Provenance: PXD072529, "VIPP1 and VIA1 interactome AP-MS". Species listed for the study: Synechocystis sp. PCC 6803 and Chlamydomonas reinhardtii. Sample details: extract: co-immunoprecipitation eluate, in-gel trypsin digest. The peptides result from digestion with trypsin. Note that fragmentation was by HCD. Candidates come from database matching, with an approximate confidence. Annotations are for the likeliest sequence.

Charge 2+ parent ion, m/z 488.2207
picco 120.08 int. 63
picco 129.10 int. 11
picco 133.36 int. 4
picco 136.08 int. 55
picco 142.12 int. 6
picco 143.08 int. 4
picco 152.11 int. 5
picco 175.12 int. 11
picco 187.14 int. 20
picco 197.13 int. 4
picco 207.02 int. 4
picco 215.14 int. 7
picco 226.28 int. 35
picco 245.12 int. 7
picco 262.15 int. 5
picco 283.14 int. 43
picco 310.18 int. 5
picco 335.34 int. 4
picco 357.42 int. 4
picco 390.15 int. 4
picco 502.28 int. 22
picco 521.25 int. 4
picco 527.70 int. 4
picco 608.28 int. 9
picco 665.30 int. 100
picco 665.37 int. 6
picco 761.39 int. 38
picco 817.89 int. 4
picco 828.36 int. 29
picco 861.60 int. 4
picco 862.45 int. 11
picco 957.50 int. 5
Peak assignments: 665.30 (y_6) | 120.08 (F immonium) | 136.08 (Y immonium) | 283.14 (a_2) | 828.36 (y_7) | 175.12 (y_1) | 608.28 (y_5) | 245.12 (y_2-NH3) | 262.15 (y_2) | 521.25 (y_4)
Proposed peptide: FYGSC(+57.02)VSR (99%)
Molecular formula: C42H62N12O13S
Precursor mass error: -1.2 ppm
Share of listed intensity explained: 61%
Cleavages seen: 6 of 7
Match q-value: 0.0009
Protein: MI domain-containing protein (CHLRE_12g529950v5, A0A2K3D4R1)
Residues: 553-560
Taxon: Chlamydomonas reinhardtii
Measured neutral mass: 974.427 Da
Stretches of unproven order: C5-V6